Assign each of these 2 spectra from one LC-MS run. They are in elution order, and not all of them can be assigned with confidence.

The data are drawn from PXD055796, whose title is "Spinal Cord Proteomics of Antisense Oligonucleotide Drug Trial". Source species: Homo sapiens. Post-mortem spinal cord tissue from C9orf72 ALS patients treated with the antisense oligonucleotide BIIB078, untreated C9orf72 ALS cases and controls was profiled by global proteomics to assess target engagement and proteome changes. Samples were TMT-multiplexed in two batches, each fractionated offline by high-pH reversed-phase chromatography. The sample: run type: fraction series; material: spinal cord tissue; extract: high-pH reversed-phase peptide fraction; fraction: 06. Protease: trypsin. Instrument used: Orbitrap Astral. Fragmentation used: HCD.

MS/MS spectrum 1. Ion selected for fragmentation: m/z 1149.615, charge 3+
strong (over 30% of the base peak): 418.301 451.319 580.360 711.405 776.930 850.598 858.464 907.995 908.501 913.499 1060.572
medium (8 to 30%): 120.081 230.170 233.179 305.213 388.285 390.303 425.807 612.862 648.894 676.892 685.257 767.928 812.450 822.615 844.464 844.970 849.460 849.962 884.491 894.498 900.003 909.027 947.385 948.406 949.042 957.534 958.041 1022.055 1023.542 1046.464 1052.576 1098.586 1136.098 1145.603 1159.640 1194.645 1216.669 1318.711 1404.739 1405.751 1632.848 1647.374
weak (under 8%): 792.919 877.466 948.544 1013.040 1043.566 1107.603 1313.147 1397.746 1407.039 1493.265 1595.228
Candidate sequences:
1. [+304.2071]-IK[+304.2071]W[+15.9949]GDAGAEYVVESTGVFTTMEK[+304.2071] | 70%
Assigned peaks: y1 451.32, y2 580.36, y3 711.41, y4 812.45, y5 913.50, y6 1060.57, y7 1159.64, y8 1216.67, y10 1404.74, y12 1632.85, b1 418.30, b2 850.60, b2++ 425.81, b5++ 612.86, b7++ 676.89, b9++ 776.93, b10++ 858.46, b11++ 908.00, b12++ 957.53, b13++ 1022.06, b9-H2O++ 767.93, b10-H2O++ 849.46, b10-NH3++ 849.96, b12-H2O++ 948.54, b13-H2O++ 1013.04, b16-NH3++ 1136.10, a1 390.30, a2 822.62, immonium F 120.08, whole tag 305.21, b11++ iso1 908.50, b12-H2O++ iso1 949.04, b12++ iso1 958.04

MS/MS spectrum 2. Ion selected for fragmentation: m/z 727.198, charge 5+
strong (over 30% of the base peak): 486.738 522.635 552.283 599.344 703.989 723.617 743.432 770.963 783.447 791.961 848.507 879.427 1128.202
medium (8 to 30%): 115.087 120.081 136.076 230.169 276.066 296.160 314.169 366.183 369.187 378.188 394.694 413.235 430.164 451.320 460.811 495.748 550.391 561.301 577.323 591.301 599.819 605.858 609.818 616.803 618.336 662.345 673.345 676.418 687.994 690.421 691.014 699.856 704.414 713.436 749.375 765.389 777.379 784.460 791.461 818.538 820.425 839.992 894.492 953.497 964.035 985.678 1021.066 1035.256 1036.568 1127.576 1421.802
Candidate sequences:
1. [+304.2071]-DGNASGTTLLEALDC[+57.0215]ILPPTRPTDK[+304.2071]PLR at M+2 | 40%
Assigned peaks: y11++ 791.46, b3 591.30, b4 662.35, b5 749.38, y11++ iso1 791.96